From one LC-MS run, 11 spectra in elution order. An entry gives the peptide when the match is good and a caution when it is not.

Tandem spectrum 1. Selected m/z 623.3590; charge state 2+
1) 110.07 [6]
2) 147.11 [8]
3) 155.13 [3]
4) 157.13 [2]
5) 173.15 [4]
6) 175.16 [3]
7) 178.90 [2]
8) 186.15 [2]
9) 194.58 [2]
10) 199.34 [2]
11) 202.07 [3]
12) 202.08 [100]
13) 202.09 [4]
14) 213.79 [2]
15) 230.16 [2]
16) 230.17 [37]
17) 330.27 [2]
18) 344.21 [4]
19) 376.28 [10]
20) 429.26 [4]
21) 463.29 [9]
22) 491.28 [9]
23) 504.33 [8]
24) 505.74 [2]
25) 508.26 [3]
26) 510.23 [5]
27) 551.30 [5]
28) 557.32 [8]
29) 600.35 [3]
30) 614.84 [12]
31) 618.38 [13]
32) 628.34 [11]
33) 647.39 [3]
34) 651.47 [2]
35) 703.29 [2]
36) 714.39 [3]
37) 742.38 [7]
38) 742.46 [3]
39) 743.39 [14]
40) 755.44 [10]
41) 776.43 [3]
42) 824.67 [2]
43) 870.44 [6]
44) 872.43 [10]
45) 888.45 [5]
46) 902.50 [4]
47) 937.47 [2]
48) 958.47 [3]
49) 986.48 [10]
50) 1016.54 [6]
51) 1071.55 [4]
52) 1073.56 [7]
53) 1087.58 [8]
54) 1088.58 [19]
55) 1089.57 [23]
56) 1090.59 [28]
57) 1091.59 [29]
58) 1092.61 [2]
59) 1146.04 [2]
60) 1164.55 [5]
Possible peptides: {"(+229.16)-GGFHNQK(+229.16)": "65%"}
Measured neutral mass: 1244.703 Da
Interpreted peaks:
m/z 110.07: imm H
m/z 230.17: whole tag
m/z 344.21: b2
m/z 376.28: y1
m/z 463.29: a3
m/z 491.28: b3
m/z 504.33: y2
m/z 600.35: a4
m/z 614.84: precursor-17^2
m/z 618.38: y3
m/z 628.34: b4
m/z 714.39: a5
m/z 742.38: b5
m/z 755.44: y4
m/z 870.44: b6
m/z 902.50: y5

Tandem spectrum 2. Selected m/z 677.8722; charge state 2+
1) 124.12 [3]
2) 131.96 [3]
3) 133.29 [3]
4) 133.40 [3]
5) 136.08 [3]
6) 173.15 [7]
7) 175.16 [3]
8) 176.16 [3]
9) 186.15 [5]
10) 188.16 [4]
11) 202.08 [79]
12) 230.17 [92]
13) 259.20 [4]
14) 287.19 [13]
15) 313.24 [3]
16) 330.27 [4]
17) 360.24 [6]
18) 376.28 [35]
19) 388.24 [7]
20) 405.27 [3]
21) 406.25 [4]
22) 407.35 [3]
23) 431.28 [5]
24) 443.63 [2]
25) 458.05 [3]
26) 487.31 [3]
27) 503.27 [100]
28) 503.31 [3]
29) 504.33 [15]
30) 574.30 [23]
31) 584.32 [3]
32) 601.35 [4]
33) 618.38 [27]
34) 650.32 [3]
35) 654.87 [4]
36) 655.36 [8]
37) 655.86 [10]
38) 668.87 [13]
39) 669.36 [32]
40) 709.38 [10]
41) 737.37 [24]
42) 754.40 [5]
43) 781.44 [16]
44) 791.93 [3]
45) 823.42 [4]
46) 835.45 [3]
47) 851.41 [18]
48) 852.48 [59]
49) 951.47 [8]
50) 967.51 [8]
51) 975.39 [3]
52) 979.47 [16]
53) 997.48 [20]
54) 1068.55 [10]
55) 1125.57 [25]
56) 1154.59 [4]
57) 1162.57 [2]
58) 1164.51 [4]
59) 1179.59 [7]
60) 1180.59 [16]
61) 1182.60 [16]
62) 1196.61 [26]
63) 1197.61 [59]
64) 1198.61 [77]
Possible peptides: {"(+229.16)-GTDAYNQK(+229.16)": "98%"}
Modified residues: a TMT 6/10/11-plex tag on the N-terminus and a TMT 6/10/11-plex tag on K8
Elemental formula: C53[13C]8H97N13[15N]2O19
Monoisotopic mass: 1353.7294 Da
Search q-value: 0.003
Measured neutral mass: 1353.730 Da
Order not shown by the fragments: none
Interpreted peaks:
m/z 136.08: imm Y
m/z 230.17: whole tag
m/z 259.20: a1
m/z 287.19: b1
m/z 360.24: a2
m/z 376.28: y1
m/z 388.24: b2
m/z 487.31: y2-17
m/z 503.27: b3
m/z 504.33: y2
m/z 574.30: b4
m/z 601.35: y3-17
m/z 618.38: y3
m/z 668.87: precursor-18^2
m/z 669.36: precursor-17^2
m/z 709.38: a5
m/z 737.37: b5
m/z 781.44: y4
m/z 823.42: a6
m/z 835.45: y5-17
m/z 851.41: b6
m/z 852.48: y5
m/z 951.47: a7
m/z 967.51: y6
m/z 979.47: b7
m/z 1068.55: y7

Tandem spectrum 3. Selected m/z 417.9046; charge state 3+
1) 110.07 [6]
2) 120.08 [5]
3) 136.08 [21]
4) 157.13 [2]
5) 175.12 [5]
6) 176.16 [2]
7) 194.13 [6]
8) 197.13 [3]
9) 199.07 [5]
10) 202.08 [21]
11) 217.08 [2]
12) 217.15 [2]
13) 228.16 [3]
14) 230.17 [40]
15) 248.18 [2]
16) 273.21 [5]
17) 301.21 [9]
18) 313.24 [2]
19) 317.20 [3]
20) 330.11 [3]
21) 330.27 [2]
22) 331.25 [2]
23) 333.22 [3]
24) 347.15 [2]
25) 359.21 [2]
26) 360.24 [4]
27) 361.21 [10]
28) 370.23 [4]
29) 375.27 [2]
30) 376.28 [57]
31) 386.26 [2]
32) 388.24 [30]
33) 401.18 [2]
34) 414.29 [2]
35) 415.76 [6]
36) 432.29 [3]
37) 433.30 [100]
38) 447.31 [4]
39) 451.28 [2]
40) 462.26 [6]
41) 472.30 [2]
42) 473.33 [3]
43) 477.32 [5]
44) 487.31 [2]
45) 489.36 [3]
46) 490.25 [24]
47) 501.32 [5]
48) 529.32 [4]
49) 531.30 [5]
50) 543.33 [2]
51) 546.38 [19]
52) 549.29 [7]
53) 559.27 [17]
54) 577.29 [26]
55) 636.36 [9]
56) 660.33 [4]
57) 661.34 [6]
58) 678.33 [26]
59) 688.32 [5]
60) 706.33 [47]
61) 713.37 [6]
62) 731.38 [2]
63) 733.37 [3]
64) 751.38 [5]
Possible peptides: {"(+229.16)-MESELGK(+229.16)": "90%"}
Modified residues: a TMT 6/10/11-plex tag on the N-terminus and a TMT 6/10/11-plex tag on K7
Elemental formula: C48[13C]8H96N10[15N]2O17S
Monoisotopic mass: 1250.6946 Da
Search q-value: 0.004
Measured neutral mass: 1250.692 Da
Order not shown by the fragments: none
Interpreted peaks:
m/z 199.07: internal-ES-18
m/z 217.08: internal-ES
m/z 217.15: y2^2
m/z 230.17: whole tag
m/z 333.22: a1
m/z 361.21: b1
m/z 376.28: y1
m/z 433.30: y2
m/z 462.26: a2
m/z 490.25: b2
m/z 546.38: y3
m/z 549.29: a3
m/z 559.27: b3-18
m/z 577.29: b3
m/z 678.33: a4
m/z 688.32: b4-18
m/z 706.33: b4

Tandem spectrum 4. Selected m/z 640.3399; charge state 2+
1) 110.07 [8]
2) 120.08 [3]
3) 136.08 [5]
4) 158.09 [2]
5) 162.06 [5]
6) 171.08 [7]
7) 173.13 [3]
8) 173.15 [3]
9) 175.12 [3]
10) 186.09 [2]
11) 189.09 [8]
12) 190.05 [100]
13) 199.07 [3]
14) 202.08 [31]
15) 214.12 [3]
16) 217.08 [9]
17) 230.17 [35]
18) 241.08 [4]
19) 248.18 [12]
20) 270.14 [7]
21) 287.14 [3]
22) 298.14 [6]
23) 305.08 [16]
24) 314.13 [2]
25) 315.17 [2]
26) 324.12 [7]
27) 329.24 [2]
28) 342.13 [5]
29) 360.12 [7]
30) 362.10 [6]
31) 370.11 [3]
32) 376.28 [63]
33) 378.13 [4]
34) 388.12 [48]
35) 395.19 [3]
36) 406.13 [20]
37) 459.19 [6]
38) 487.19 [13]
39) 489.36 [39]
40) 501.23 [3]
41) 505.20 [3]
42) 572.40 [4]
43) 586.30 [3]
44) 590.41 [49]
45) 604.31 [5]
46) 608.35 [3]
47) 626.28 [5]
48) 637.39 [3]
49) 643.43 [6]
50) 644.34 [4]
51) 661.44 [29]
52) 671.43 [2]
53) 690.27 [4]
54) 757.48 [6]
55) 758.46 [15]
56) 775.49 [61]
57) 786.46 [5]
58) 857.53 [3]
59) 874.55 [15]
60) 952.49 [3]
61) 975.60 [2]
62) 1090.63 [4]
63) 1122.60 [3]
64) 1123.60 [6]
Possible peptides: {"(+42.01)-M(+15.99)DTVNATLK(+229.16)": "99%"}
Modified residues: acetylation on the N-terminus, oxidation on M1 and a TMT 6/10/11-plex tag on K9
Elemental formula: C51[13C]4H95N12[15N]O19S
Monoisotopic mass: 1278.6692 Da
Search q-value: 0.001
Measured neutral mass: 1278.665 Da
Order not shown by the fragments: none
Interpreted peaks:
m/z 158.09: internal-NA-28
m/z 162.06: a1
m/z 186.09: internal-NA
m/z 189.09: internal-DT-28
m/z 190.05: b1
m/z 199.07: internal-DT-18
m/z 214.12: internal-VN
m/z 217.08: internal-DT
m/z 230.17: whole tag
m/z 241.08: b2-64
m/z 287.14: internal-NAT
m/z 305.08: b2
m/z 315.17: internal-TVN
m/z 342.13: b3-64
m/z 376.28: y1
m/z 378.13: a3
m/z 388.12: b3-18
m/z 406.13: b3
m/z 487.19: b4-18
m/z 489.36: y2
m/z 505.20: b4
m/z 572.40: y3-18
m/z 590.41: y3
m/z 626.28: b6-64
m/z 643.43: y4-18
m/z 661.44: y4
m/z 690.27: b6
m/z 757.48: y5-18
m/z 758.46: y5-17
m/z 775.49: y5
m/z 857.53: y6-17
m/z 874.55: y6
m/z 975.60: y7
m/z 1090.63: y8

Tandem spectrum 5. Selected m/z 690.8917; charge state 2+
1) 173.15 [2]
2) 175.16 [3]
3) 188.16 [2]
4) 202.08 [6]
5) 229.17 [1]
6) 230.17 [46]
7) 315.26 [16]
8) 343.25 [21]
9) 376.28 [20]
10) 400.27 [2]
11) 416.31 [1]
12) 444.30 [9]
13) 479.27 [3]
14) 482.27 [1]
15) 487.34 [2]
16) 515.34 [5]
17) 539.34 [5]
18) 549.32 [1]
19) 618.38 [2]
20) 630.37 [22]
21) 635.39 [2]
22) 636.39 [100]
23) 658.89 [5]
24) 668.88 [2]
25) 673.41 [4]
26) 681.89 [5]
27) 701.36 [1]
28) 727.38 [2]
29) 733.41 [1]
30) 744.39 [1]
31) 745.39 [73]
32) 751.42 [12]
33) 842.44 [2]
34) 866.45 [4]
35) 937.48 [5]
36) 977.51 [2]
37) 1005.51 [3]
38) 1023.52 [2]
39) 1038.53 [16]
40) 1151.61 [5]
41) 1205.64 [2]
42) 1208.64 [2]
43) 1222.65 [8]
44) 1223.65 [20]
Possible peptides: {"(+229.16)-ITADDPYK(+229.16)": "99%"}
Modified residues: a TMT 6/10/11-plex tag on the N-terminus and a TMT 6/10/11-plex tag on K8
Elemental formula: C57[13C]8H103N11[15N]2O19
Monoisotopic mass: 1379.7702 Da
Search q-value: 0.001
Measured neutral mass: 1379.769 Da
Order not shown by the fragments: none
Interpreted peaks:
m/z 230.17: whole tag
m/z 315.26: a1
m/z 343.25: b1
m/z 376.28: y1
m/z 416.31: a2
m/z 444.30: b2
m/z 487.34: a3
m/z 515.34: b3
m/z 539.34: y2
m/z 618.38: y3-18
m/z 630.37: b4
m/z 636.39: y3
m/z 681.89: precursor-18^2
m/z 727.38: b5-18
m/z 733.41: y4-18
m/z 745.39: b5
m/z 751.42: y4
m/z 842.44: b6
m/z 866.45: y5
m/z 937.48: y6
m/z 977.51: a7
m/z 1005.51: b7
m/z 1038.53: y7

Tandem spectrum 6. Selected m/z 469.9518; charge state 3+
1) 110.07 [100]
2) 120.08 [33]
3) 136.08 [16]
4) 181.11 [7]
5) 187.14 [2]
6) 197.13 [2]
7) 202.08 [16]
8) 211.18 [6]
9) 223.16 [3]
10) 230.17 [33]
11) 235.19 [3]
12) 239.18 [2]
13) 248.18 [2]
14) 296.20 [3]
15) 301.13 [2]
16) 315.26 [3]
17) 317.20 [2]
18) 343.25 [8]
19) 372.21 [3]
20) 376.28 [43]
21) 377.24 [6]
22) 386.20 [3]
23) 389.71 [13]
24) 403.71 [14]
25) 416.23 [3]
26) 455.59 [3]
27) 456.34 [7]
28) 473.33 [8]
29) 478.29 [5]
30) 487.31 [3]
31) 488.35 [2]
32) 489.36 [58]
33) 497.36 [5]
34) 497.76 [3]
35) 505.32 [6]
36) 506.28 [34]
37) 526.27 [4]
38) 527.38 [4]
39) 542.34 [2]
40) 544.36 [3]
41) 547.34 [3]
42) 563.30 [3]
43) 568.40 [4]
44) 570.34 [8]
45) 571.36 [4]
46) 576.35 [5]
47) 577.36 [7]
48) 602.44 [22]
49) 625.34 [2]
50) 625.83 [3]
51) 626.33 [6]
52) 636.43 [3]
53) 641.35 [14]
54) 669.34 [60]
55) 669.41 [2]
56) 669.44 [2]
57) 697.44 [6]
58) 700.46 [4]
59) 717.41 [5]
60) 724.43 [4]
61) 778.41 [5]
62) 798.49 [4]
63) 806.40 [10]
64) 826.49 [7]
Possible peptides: {"(+229.16)-FEYHILK(+229.16)": "85%"}
Modified residues: a TMT 6/10/11-plex tag on the N-terminus and a TMT 6/10/11-plex tag on K7
Elemental formula: C63[13C]8H108N12[15N]2O15
Monoisotopic mass: 1406.8328 Da
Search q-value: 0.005
Protein: Alpha/beta hydrolase (EU348_19015, A0A411DS18)
Measured neutral mass: 1406.834 Da
Order not shown by the fragments: none
Interpreted peaks:
m/z 110.07: imm H
m/z 120.08: imm F
m/z 136.08: imm Y
m/z 230.17: whole tag
m/z 301.13: internal-YH
m/z 376.28: y1
m/z 377.24: b1
m/z 403.71: b4^2
m/z 478.29: a2
m/z 489.36: y2
m/z 506.28: b2
m/z 602.44: y3
m/z 641.35: a3
m/z 669.34: b3
m/z 778.41: a4
m/z 806.40: b4

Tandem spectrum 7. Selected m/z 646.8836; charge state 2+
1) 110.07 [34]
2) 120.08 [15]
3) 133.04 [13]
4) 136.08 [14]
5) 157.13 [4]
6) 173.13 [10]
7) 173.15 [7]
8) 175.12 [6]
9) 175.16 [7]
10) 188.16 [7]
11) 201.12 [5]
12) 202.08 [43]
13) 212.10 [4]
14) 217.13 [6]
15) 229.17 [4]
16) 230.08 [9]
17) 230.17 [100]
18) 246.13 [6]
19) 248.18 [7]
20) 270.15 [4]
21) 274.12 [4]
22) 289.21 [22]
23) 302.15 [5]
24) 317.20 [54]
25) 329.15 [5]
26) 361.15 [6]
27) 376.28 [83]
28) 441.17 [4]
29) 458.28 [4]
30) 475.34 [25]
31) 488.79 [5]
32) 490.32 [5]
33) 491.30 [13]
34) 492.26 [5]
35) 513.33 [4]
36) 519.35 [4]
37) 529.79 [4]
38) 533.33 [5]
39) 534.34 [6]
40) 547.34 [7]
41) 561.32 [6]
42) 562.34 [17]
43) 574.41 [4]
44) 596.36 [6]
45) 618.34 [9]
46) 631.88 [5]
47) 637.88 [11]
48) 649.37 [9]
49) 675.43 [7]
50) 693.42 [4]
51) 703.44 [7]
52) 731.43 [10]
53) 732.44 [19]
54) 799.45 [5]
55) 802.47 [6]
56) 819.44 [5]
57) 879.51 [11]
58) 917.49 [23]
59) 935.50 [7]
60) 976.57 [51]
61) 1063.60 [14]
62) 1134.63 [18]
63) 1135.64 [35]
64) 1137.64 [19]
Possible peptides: {"(+229.16)-SPFGLADK(+229.16)": "98%"}
Modified residues: a TMT 6/10/11-plex tag on the N-terminus and a TMT 6/10/11-plex tag on K8
Elemental formula: C54[13C]8H99N11[15N]2O16
Monoisotopic mass: 1291.7542 Da
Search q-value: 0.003
Measured neutral mass: 1291.753 Da
Order not shown by the fragments: none
Interpreted peaks:
m/z 120.08: imm F
m/z 230.17: whole tag
m/z 289.21: a1
m/z 302.15: internal-PFG
m/z 317.20: b1
m/z 376.28: y1
m/z 488.79: y7^2
m/z 491.30: y2
m/z 533.33: a3
m/z 561.32: b3
m/z 562.34: y3
m/z 618.34: b4
m/z 637.88: precursor-18^2
m/z 675.43: y4
m/z 703.44: a5
m/z 731.43: b5
m/z 732.44: y5
m/z 802.47: b6
m/z 879.51: y6
m/z 917.49: b7
m/z 976.57: y7

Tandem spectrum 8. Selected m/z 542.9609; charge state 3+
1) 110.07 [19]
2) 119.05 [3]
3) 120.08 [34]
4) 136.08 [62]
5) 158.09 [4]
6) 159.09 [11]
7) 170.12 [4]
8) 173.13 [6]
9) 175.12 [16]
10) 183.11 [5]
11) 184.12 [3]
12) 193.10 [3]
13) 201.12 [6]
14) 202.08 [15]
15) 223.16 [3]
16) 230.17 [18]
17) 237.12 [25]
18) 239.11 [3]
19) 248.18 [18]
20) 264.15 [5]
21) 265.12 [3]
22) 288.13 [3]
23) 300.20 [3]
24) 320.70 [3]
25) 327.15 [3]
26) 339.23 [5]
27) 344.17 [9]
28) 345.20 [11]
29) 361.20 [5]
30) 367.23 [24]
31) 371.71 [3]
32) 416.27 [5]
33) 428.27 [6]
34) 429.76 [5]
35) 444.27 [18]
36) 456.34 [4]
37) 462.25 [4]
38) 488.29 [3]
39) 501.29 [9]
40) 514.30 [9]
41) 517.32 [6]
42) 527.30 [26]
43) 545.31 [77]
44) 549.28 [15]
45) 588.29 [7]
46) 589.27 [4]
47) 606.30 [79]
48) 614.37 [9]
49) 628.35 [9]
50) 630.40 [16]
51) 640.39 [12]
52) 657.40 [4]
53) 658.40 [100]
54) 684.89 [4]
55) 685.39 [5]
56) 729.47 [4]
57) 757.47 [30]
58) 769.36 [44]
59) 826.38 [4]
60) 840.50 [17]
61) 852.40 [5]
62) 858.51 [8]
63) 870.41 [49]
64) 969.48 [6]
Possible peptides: {"(+229.16)-DVTLVTYGSTWR": "99%"}
Modified residues: a TMT 6/10/11-plex tag on the N-terminus
Elemental formula: C71[13C]4H116N17[15N]O22
Monoisotopic mass: 1625.8616 Da
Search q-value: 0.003
Measured neutral mass: 1625.861 Da
Order not shown by the fragments: none
Interpreted peaks:
m/z 136.08: imm Y
m/z 158.09: y1-17
m/z 159.09: imm W
m/z 173.13: internal-VT-28
m/z 175.12: y1
m/z 183.11: internal-VT-18
m/z 201.12: internal-VT
m/z 230.17: whole tag
m/z 237.12: internal-TY-28
m/z 265.12: internal-TY
m/z 288.13: internal-TW
m/z 344.17: y2-17
m/z 345.20: b1
m/z 361.20: y2
m/z 416.27: a2
m/z 444.27: b2
m/z 462.25: y3
m/z 517.32: a3
m/z 527.30: b3-18
m/z 545.31: b3
m/z 549.28: y4
m/z 588.29: y5-18
m/z 589.27: y5-17
m/z 606.30: y5
m/z 630.40: a4
m/z 640.39: b4-18
m/z 658.40: b4
m/z 729.47: a5
m/z 757.47: b5
m/z 769.36: y6
m/z 840.50: b6-18
m/z 852.40: y7-18
m/z 858.51: b6
m/z 870.41: y7
m/z 969.48: y8

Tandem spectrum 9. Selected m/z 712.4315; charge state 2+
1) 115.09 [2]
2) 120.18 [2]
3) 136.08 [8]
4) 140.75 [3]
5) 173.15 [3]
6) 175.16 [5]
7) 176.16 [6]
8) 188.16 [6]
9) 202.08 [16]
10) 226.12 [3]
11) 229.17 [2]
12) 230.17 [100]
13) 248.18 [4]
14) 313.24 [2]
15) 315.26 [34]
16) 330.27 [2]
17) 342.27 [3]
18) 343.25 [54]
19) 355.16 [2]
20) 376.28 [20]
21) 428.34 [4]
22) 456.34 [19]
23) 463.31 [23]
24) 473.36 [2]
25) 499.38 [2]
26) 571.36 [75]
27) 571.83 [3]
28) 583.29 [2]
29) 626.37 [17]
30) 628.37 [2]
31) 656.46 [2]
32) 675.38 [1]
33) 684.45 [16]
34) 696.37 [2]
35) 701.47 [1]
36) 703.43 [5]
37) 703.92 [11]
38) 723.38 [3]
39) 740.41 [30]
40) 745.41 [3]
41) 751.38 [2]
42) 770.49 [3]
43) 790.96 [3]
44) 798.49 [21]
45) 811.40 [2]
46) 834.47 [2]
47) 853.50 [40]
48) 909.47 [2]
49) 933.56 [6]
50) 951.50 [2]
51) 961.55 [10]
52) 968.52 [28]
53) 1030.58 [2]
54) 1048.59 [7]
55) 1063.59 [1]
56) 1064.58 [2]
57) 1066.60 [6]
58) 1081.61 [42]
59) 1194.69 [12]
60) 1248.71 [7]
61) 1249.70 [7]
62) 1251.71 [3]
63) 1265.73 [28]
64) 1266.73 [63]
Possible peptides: {"(+229.16)-IIDINYSK(+229.16)": "98%"}
Modified residues: a TMT 6/10/11-plex tag on the N-terminus and a TMT 6/10/11-plex tag on K8
Elemental formula: C60[13C]8H112N12[15N]2O18
Monoisotopic mass: 1422.8488 Da
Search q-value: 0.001
Measured neutral mass: 1422.848 Da
Order not shown by the fragments: none
Interpreted peaks:
m/z 136.08: imm Y
m/z 230.17: whole tag
m/z 315.26: a1
m/z 343.25: b1
m/z 376.28: y1
m/z 428.34: a2
m/z 456.34: b2
m/z 463.31: y2
m/z 571.36: b3
m/z 626.37: y3
m/z 656.46: a4
m/z 684.45: b4
m/z 703.43: precursor-18^2
m/z 703.92: precursor-17^2
m/z 723.38: y4-17
m/z 740.41: y4
m/z 770.49: a5
m/z 798.49: b5
m/z 853.50: y5
m/z 933.56: a6
m/z 951.50: y6-17
m/z 961.55: b6
m/z 968.52: y6
m/z 1030.58: b7-18
m/z 1048.59: b7
m/z 1063.59: y7-18
m/z 1064.58: y7-17
m/z 1081.61: y7

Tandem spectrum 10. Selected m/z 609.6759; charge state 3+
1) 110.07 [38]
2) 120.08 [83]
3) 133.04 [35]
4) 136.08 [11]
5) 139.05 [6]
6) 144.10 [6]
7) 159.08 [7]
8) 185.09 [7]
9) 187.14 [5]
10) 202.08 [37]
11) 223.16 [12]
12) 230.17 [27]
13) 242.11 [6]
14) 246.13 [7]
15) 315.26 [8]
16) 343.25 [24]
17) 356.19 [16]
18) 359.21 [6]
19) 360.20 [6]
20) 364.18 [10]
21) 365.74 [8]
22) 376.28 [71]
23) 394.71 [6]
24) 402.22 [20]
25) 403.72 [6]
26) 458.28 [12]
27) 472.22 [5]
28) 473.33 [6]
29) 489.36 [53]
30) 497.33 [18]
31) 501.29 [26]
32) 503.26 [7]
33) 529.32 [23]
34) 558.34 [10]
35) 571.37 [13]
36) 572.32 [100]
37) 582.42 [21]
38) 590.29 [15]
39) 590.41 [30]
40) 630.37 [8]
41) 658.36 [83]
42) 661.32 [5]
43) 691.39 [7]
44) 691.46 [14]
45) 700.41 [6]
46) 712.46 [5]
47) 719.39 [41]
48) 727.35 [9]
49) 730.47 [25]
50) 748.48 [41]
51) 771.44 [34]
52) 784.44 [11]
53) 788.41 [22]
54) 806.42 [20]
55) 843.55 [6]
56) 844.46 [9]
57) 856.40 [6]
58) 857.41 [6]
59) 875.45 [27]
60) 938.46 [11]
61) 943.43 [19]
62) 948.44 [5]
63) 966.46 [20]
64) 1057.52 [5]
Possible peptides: {"(+229.16)-GDVAFSC(+57.02)LGTTLK(+229.16)": "99%"}
Modified residues: a TMT 6/10/11-plex tag on the N-terminus, carbamidomethylation on C7 and a TMT 6/10/11-plex tag on K13
Elemental formula: C75[13C]8H137N17[15N]2O24S
Monoisotopic mass: 1826.0014 Da
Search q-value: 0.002
Measured neutral mass: 1826.006 Da
Order not shown by the fragments: G1-D2
Interpreted peaks:
m/z 120.08: imm F
m/z 133.04: imm C(cam)
m/z 159.08: internal-GT
m/z 230.17: whole tag
m/z 365.74: y5-18^2
m/z 376.28: y1
m/z 402.22: b2
m/z 489.36: y2
m/z 501.29: b3
m/z 572.32: b4
m/z 590.41: y3
m/z 691.46: y4
m/z 719.39: b5
m/z 730.47: y5-18
m/z 748.48: y5
m/z 788.41: b6-18
m/z 806.42: b6
m/z 843.55: y6-18
m/z 938.46: a7
m/z 948.44: b7-18
m/z 966.46: b7

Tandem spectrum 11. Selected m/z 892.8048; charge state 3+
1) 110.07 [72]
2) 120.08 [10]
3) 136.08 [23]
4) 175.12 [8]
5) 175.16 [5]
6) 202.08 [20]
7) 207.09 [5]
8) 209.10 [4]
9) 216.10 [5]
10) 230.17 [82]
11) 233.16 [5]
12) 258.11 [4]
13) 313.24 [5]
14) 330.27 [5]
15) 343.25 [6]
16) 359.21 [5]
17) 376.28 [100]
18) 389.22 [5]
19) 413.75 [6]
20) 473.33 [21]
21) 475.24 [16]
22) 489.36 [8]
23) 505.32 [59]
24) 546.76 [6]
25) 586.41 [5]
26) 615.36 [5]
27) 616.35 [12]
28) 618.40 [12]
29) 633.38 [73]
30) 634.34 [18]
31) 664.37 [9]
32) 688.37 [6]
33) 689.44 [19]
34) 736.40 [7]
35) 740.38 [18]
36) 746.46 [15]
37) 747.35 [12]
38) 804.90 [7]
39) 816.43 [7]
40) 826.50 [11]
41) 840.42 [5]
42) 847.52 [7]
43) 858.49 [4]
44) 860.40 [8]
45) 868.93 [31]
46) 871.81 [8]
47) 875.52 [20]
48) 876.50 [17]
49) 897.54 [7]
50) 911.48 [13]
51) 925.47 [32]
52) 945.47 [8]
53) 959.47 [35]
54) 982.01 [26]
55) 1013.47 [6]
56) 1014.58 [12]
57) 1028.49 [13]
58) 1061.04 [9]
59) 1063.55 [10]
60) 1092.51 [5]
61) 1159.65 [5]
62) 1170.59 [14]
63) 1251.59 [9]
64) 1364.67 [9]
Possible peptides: {"(+229.16)-EISEQEM(+15.99)LEAINFAHAEIK(+229.16)": "99%"}
Modified residues: a TMT 6/10/11-plex tag on the N-terminus, oxidation on M7 and a TMT 6/10/11-plex tag on K19
Elemental formula: C112[13C]8H192N26[15N]2O38S
Monoisotopic mass: 2675.3882 Da
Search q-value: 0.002
Measured neutral mass: 2675.393 Da
Order not shown by the fragments: I2-E4, L8-F13
Interpreted peaks:
m/z 110.07: imm H
m/z 120.08: imm F
m/z 230.17: whole tag
m/z 359.21: b1
m/z 376.28: y1
m/z 413.75: y5^2
m/z 489.36: y2
m/z 618.40: y3
m/z 688.37: b4
m/z 689.44: y4
m/z 816.43: b5
m/z 826.50: y5
m/z 897.54: y6
m/z 945.47: b6
m/z 1092.51: b7

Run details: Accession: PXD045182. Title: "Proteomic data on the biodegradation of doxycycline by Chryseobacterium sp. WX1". The sample originates from Chryseobacterium sp. P567. The sample: strain: WX1; material: cells; time: 24 h; medium: doxycycline degradation medium. Protein cleavage by trypsin. Instrument: Orbitrap Exploris 480; fragmentation: HCD.